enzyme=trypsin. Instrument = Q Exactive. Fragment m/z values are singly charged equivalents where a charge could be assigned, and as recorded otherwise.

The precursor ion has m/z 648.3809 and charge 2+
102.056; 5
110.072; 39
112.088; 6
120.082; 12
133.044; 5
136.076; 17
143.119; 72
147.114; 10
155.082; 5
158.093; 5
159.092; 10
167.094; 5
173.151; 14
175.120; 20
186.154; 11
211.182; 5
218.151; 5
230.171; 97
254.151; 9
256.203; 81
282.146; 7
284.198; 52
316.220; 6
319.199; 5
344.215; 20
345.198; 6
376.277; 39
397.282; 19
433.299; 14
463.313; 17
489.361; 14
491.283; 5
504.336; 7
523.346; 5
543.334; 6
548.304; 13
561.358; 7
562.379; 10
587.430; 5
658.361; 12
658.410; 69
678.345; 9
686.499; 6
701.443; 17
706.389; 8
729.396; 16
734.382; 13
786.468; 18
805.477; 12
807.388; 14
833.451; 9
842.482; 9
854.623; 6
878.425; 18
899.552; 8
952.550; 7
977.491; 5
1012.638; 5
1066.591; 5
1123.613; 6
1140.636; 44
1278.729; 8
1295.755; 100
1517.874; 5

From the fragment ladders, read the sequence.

A neutral mass of 1294.747 Da follows from the precursor at m/z 648.3809 with charge 2+.

Beginning at water plus a proton (19.018), read the y ions from the C-terminus:
y1 376.277: +357.259 = K(+229.16)
y2 463.313: +87.036 = S
y3 562.379: +99.066 = V
y5 805.477: +243.098 = a gap, perhaps D + Q, or E + N, or G + W
y6 952.550: +147.073 = F
Mass difference, last y ion to MH+: 343.20 = N with the terminal +229.16

b series, read from the N-terminus, starting from a proton (1.007):
b1 344.215: +343.208 = N with the terminal +229.16
b2 491.283: +147.068 = F
b3 548.304: +57.021 = G
b4 734.382: +186.078 = W
b5 833.451: +99.069 = V
Step from the last b ion to MH+ less water: 444.29 = a gap, perhaps K(+229.16) + S

The sequence assigned to this spectrum is [+229.1629]-NFGWVSK[+229.1629], and its computed mass is 1294.744 Da.

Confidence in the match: 0.99
Peak annotations: prec = 1295.755; intact tag = 230.171; y1 = 376.277; b1 = 344.215; y2 = 463.313; b4 = 734.382; b3 = 548.304; y5 = 805.477; imm F = 120.082; y3 = 562.379; imm W = 159.092; b5 = 833.451; a4 = 706.389; y6 = 952.550; a1 = 316.220; b2 = 491.283